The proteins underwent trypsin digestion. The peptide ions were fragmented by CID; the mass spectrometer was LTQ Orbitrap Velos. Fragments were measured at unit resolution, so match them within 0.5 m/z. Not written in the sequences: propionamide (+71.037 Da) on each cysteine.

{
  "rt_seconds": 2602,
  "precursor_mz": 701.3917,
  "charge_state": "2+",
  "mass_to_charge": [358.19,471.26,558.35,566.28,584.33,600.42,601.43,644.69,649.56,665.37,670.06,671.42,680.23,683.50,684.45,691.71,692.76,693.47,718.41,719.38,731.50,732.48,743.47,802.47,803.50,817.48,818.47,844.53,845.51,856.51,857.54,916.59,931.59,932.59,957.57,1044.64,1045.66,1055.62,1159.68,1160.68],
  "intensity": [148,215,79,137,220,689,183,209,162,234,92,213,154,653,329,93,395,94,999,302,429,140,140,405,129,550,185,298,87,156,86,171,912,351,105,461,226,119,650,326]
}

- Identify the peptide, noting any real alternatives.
  1) NKDISLMPGVSIK (0.99)

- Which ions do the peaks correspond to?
  b3 (358.19) | b4 (471.26) | b5 (558.35) | y6 (600.42) | y6 13C (601.43) | y12++ (644.69) | b6 (671.42) | precursor-H2O++ (692.76) | y7 (731.50) | y7 13C (732.48) | b7 (802.47) | b7 13C (803.50) | y8 (844.53) | y8 13C (845.51) | y9 (931.59) | y9 13C (932.59) | y10 (1044.64) | y10 13C (1045.66) | b10 (1055.62) | y11 (1159.68) | y11 13C (1160.68)

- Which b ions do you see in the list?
  b3, b4, b5, b6, b7 and b10.